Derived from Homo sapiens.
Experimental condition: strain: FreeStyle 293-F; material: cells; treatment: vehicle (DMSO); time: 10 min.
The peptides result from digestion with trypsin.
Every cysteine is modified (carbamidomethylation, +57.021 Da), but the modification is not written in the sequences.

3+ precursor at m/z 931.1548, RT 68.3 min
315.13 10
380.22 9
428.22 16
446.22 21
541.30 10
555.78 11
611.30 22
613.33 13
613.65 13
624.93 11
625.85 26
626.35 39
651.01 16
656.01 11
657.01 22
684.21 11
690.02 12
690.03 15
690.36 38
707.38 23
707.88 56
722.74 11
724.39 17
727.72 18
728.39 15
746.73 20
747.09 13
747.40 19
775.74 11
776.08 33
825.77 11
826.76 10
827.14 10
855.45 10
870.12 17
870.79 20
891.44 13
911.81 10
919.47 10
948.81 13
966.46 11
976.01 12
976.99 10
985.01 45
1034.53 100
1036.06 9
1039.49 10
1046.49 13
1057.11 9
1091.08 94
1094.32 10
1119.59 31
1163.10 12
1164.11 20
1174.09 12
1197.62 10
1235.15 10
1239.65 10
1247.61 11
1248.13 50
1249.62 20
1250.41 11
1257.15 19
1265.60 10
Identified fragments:
1034.53: b17++
1091.08: b18++
1248.13: b22-H2O++
985.01: b16++
626.35: b10++ iso1
690.36: b5-NH3
1119.59: b19++
625.85: b10++
707.38: b5
611.30: y6
1257.15: b22++
724.39: y7
1163.10: b20++
1197.62: b21-H2O++
380.22: y3
Call: HHYLRPSLFVYPEESLVIGSSTLF - fairly high, 90%
Modified residues: none
Molecular formula: C132H195N31O36
Precursor error: +1.6 ppm
Intensity explained: 43%
Bond coverage: 9 of 23
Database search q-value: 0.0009
Protein: X-ray repair cross-complementing protein 6 (XRCC6, P12956)
Position in protein: 359-382